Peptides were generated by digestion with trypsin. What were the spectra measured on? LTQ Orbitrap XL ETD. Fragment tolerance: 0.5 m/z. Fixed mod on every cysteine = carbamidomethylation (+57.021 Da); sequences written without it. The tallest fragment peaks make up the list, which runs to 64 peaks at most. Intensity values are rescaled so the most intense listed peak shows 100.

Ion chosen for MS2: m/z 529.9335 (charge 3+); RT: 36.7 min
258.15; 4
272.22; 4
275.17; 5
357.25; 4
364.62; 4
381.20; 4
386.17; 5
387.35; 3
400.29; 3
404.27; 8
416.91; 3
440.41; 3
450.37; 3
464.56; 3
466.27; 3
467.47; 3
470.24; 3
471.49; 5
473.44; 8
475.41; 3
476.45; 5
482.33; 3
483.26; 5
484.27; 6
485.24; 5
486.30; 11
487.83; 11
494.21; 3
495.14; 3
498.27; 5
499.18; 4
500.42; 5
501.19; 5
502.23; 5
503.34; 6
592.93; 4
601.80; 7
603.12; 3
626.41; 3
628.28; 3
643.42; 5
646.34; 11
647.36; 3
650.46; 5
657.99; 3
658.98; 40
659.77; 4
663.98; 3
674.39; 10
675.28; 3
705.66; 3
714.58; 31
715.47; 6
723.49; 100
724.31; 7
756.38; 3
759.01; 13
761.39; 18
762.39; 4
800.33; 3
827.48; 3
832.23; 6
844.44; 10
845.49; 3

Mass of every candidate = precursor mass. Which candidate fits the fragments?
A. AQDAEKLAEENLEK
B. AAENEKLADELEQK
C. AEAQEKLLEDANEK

Pick B, AAENEKLADELEQK. Matched fragment ions of the b and y series: 12 for A, 19 for B and 7 for C.

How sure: 99%
Ion assignments: 275.17 = y2, 404.27 = y3, 646.34 = y5, 761.39 = y6, 473.44 = y8^2+, 601.80 = y10^2+, 658.98 = y11^2+, 723.49 = y12^2+, 759.01 = y13^2+, 272.22 = b3, 756.38 = b7, 827.48 = b8, 714.58 = y12-H2O^2+, 647.36 = y5 isotope, 762.39 = y6 isotope